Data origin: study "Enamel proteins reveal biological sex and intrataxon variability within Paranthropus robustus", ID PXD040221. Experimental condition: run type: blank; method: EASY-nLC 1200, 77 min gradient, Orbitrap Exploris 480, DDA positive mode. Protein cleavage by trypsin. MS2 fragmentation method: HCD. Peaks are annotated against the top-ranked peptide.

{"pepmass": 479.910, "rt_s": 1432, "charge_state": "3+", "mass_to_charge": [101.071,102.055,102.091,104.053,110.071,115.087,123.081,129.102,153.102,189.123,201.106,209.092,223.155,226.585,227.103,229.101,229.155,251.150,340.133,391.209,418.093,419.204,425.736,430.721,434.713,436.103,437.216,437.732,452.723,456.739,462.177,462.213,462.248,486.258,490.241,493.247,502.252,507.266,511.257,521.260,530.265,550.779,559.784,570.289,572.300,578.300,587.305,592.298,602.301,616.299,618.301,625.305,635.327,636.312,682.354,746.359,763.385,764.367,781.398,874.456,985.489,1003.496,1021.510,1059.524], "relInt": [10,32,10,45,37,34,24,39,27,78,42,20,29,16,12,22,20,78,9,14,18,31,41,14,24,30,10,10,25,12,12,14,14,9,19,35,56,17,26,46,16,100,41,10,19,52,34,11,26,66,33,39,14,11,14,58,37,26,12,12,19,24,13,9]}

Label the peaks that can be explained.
{"immonium Q": 101.071, "a1": 102.055, "immonium M": 104.053, "immonium H": 110.071, "y2": 189.123, "int(PM-28)": 201.106, "int(EP-18)": 209.092, "int(IH-28)": 223.155, "int(EP)": 227.103, "int(PM)": 229.101, "int(IH)": 251.150, "b4-18": 419.204, "b4": 437.216, "b8-18^2": 437.732, "y8-18^2": 456.739, "b5-18": 490.241, "b9-18^2": 502.252, "b9^2": 511.257, "b10-18^2": 550.779, "b10^2": 559.784, "b11-18^2": 616.299, "b6-18": 618.301, "b11^2": 625.305, "b6": 636.312, "b7-18": 746.359, "b7": 764.367, "b8-18": 874.456, "b9-18": 1003.496, "b9": 1021.510}

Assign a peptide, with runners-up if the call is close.
  EGIHAQQKEPMIG 99%

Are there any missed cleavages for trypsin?
The count is 1, after K8.